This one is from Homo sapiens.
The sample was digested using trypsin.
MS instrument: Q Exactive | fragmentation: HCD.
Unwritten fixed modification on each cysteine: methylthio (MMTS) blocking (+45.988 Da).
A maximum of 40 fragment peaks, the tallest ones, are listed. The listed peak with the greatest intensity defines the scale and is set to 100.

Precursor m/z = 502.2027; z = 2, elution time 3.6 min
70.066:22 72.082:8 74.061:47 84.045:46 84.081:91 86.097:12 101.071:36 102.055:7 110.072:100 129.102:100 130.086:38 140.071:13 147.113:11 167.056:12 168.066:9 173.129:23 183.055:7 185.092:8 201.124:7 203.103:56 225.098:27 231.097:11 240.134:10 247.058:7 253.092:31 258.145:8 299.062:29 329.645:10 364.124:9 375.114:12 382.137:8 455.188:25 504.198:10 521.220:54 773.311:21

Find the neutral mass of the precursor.
Neutral mass = 2 × (m/z − 1.00728) = 1002.391 Da.

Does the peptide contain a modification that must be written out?
Modifications to report: none.

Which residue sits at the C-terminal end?
Lysine, written K.

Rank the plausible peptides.
TEDHPCQK
Assignment confidence: secure
Not ruled out: none

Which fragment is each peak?
70.066 imm P, 74.061 a1, 84.045 imm E-H2O, 84.081 imm K-NH3, 101.071 imm Q, 102.055 imm E, 110.072 imm H, 129.102 y1-H2O, 130.086 y1-NH3, 147.113 y1, 203.103 a2, 225.098 int DH-CO, 231.097 b2, 247.058 int PC, 253.092 int DH, 258.145 y2-NH3, 329.645 y5²⁺, 364.124 int EDH-H2O, 375.114 int PCQ, 382.137 int EDH, 504.198 y4-NH3, 521.220 y4, 773.311 y6

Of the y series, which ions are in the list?
y1, y4, y5 and y6.

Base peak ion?
At m/z 110.072: imm H, corresponding to the immonium ion of histidine.

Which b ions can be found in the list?
b2.

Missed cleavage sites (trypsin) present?
The peptide contains none.